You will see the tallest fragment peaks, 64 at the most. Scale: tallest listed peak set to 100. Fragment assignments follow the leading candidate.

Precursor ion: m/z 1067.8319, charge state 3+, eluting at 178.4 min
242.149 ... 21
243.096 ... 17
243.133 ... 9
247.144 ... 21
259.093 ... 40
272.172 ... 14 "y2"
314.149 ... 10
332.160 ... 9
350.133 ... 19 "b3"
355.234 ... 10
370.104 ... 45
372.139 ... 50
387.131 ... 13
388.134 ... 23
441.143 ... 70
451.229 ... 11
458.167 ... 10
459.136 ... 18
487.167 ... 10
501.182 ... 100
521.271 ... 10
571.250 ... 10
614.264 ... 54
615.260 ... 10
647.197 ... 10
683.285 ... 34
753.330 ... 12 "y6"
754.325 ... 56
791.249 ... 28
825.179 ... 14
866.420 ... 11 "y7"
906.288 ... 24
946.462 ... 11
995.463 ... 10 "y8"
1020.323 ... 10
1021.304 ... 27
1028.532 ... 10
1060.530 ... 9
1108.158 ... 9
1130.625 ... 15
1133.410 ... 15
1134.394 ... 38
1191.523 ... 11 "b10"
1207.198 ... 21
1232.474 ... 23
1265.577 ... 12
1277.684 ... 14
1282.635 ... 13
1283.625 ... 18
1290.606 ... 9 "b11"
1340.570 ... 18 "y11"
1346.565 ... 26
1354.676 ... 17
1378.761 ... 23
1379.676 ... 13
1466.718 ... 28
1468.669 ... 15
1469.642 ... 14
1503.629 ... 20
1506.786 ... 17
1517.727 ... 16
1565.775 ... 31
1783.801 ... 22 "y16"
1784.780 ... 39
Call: SDFLYALEHDVKPAFGASEEELSC[Carbamidomethyl]YAPR, 90%
PTMs: carbamidomethylation on C24; Precursor error: -0.7 ppm; Matched intensity: 9%; Backbone bonds with an ion: 9 of 27; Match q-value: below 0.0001; Source protein: Vesicle-fusing ATPase (G4VMW9); Position in protein: 478-505; Species: Schistosoma mansoni; Residues the ladder does not order: S1-F3, L4-D10, P13-A17, S18-E20, S23-A26, P27-R28

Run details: In terms of species, the sample is from Schistosoma mansoni. Experimental condition: material: male head; time: adult, 45 days after mouse infection; sex: male. The digestion used trypsin.